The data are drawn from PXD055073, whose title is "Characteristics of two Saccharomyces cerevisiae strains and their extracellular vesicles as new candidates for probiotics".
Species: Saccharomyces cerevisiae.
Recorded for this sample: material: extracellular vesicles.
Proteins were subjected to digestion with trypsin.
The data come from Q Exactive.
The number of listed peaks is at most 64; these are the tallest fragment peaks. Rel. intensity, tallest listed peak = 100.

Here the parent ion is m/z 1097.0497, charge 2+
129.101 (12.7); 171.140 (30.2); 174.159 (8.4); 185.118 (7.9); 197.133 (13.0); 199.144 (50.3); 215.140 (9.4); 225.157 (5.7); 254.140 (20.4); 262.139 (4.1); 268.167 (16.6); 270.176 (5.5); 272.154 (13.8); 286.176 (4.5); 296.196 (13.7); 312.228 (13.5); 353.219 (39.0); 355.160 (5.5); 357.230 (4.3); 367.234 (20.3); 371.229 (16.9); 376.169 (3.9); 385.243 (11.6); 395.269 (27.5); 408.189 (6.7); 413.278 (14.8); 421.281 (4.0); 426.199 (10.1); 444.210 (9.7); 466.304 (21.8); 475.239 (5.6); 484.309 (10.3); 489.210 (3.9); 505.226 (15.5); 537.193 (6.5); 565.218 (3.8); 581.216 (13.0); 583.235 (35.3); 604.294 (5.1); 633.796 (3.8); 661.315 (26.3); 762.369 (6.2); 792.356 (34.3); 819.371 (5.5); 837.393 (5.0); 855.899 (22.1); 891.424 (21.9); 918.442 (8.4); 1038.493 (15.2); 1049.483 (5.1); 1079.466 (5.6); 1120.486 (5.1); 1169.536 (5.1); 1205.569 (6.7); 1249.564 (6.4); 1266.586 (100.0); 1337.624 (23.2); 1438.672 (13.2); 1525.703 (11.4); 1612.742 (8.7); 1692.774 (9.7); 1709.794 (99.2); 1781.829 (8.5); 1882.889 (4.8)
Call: VVITAPSSTAPMFVMGVNEDK - 99%
Calculated monoisotopic mass: 2192.0857 Da | Bond coverage: 17 of 20 | Protein match: Glyceraldehyde-3-phosphate dehydrogenase (TDH3, A6ZUK2) | Position in protein: 117-137 | Observed mass: 2192.085 Da | Residues the ladder does not order: N18-E19, D20-K21
Explained peaks:
  262.139 y2
  505.226 y4
  604.294 y5
  661.315 y6
  792.356 y7
  891.424 y8
  1038.493 y9
  1169.536 y10
  1266.586 y11
  633.796 y11(2+)
  1337.624 y12
  1438.672 y13
  1525.703 y14
  1612.742 y15
  1709.794 y16
  199.144 b2
  312.228 b3
  413.278 b4
  484.309 b5
  129.101 y1-H2O
  1249.564 y11-NH3
  1692.774 y16-NH3
  395.269 b4-H2O
  466.304 b5-H2O
  215.140 IT internal
  268.167 ITA-H2O internal
  286.176 ITA internal
  376.169 PMF internal
  385.243 VITA internal
  444.210 PSSTA internal
  475.239 PMFV internal